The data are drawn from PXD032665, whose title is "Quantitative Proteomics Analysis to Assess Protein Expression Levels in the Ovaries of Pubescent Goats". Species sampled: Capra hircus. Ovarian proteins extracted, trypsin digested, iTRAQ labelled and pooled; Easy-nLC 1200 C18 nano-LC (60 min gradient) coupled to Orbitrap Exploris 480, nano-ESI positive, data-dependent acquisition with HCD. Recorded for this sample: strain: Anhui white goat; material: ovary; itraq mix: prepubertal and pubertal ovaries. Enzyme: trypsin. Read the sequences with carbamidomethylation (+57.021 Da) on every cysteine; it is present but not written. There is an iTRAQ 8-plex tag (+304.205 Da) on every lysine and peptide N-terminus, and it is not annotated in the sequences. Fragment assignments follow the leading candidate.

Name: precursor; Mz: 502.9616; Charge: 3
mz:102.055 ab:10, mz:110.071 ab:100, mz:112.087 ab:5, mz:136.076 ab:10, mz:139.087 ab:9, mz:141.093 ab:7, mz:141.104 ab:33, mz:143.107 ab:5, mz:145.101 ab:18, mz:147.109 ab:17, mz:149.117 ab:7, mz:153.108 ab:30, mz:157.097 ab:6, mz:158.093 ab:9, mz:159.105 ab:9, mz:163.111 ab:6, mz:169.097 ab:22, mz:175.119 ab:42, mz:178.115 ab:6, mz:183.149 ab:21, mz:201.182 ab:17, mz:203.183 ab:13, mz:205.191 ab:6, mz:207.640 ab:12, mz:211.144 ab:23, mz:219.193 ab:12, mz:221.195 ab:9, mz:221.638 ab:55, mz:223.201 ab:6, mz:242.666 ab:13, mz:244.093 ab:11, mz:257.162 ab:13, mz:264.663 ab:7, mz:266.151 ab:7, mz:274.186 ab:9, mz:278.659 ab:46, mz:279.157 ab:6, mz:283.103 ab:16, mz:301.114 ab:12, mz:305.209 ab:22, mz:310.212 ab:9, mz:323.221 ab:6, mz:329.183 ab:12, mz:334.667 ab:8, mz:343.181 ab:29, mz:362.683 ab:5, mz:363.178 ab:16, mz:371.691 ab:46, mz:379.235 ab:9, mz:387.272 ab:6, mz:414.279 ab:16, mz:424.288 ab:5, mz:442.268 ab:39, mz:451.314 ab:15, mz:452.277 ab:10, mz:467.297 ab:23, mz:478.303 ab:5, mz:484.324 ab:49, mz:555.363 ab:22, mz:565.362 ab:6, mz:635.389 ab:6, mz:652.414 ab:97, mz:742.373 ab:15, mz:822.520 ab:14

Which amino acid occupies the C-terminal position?
Arginine (R)

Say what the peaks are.
y1 +R: 175.119
y2 +V: 274.186
y3 +I: 387.272
y4 +P: 484.324
y4 2+: 242.666
y5 +A: 555.363
y6 +P: 652.414
y8 +GL: 822.520
b1 +H: 442.268
b1 2+: 221.638
b2 2+ +N: 278.659
b3 2+ +E: 343.181
b4 +G: 742.373
b4 2+: 371.691
y1-NH3: 158.093
y2-NH3: 257.162
y4-NH3: 467.297
y6-NH3: 635.389
b3-NH3 2+: 334.667
b4-H2O 2+: 362.683
b4-NH3 2+: 363.178
a1: 414.279
internal PA-CO: 141.104
internal PA: 169.097
internal LP-CO: 183.149
internal LP: 211.144
internal NE: 244.093
internal PAP: 266.151
internal NEG-H2O: 283.103
internal NEG: 301.114
internal PIV: 310.212
internal LPAP: 379.235
internal PAPIV: 478.303
immonium E: 102.055
immonium H: 110.071
immonium R-NH3: 112.087

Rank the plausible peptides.
HNEGLPAPIVR - 0.99

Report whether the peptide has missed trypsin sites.
No.

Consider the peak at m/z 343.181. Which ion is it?
Assignment for m/z 343.181: b3 2+, i.e. the first 3 residues (HNE), charge 2+.

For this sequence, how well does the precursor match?
Compared with the calculated m/z (502.9613), the error amounts to +0.6 ppm.

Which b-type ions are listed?
b1, b2, b3 and b4.